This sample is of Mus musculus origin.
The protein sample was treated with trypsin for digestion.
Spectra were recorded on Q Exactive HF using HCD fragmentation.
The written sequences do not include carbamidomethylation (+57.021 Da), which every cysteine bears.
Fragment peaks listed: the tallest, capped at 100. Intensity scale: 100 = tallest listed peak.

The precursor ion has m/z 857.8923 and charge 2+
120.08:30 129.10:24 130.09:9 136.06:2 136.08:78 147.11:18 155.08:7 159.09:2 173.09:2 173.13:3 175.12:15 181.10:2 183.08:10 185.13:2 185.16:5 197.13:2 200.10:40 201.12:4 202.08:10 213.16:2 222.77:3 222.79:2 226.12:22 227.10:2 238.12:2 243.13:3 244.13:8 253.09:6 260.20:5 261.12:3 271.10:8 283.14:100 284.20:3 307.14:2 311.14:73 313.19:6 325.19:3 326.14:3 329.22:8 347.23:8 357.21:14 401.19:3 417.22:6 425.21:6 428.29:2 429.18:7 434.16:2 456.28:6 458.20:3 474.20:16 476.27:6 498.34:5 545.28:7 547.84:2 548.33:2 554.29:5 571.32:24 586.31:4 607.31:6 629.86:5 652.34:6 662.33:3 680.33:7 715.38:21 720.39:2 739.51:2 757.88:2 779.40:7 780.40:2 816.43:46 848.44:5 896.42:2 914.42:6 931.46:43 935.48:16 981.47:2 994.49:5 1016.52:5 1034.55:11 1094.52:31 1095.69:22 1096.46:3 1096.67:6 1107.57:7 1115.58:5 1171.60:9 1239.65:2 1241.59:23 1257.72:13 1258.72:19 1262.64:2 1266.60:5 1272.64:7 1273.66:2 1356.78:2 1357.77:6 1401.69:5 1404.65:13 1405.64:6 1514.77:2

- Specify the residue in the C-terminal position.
  R (arginine).

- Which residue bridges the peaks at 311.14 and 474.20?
  Taking the difference yields 163.06, in agreement with tyrosine (Y), residue mass 163.06.

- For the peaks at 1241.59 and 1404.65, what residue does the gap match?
  The observed gap, 163.06, agrees with the residue mass of tyrosine (Y), 163.06.

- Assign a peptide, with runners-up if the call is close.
  YFYFYN(deam)TGLQNQR
P(correct): 99%
Not ruled out: -

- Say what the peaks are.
  - 175.12: y1
- 417.22: y3
- 545.28: y4
- 715.38: y6
- 816.43: y7
- 931.46: y8
- 1094.52: y9
- 1241.59: y10
- 1404.65: y11
- 311.14: b2
- 474.20: b3
- 914.42: y8-NH3
- 283.14: a2
- 120.08: imm F
- 136.08: imm Y

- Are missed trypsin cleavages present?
  Missed cleavages: none.

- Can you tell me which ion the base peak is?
  The ion at m/z 283.14 is a2, corresponding to the first 2 residues (YF), charge 1+, minus CO.

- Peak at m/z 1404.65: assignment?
  The ion at m/z 1404.65 is y11, corresponding to the last 11 residues (YFYNTGLQNQR), charge 1+.